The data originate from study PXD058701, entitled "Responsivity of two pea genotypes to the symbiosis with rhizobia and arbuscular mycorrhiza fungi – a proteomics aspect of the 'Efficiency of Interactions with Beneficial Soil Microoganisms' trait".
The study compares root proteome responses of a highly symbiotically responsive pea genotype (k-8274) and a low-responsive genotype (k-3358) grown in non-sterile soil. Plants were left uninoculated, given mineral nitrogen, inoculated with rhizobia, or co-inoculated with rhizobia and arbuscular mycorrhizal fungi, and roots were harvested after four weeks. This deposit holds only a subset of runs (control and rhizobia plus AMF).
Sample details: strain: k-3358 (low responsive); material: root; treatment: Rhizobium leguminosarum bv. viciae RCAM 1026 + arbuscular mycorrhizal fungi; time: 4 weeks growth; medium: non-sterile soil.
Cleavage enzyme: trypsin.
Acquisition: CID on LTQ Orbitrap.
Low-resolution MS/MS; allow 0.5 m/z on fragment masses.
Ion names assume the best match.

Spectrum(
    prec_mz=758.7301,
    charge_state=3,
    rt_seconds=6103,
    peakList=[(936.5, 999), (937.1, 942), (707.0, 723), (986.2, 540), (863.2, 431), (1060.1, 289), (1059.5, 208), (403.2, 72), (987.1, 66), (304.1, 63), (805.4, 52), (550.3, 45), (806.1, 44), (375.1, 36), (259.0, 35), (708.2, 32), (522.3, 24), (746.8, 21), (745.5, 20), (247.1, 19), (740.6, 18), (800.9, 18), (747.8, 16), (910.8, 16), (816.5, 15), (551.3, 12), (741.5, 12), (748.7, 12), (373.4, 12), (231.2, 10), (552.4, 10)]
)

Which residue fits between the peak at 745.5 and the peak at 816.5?
Gap of 71.0 observed, consistent with residue mass 71.0 for alanine (A).

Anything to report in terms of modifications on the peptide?
None.

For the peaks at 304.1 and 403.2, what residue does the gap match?
gap=99.1; residue=valine (V); residue mass=99.1

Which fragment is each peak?
b3+ (304.1), a4+ (375.1), b4+ (403.2), a5+ (522.3), b5+ (550.3), y18+++ (707.0), y6+ (745.5), y7+ (816.5), y15++ (863.2), y16++ (936.5), y17++ (986.2), y18++ (1059.5)

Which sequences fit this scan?
GVFVFDDEYVSTVAPPKLYK (prob. 0.99)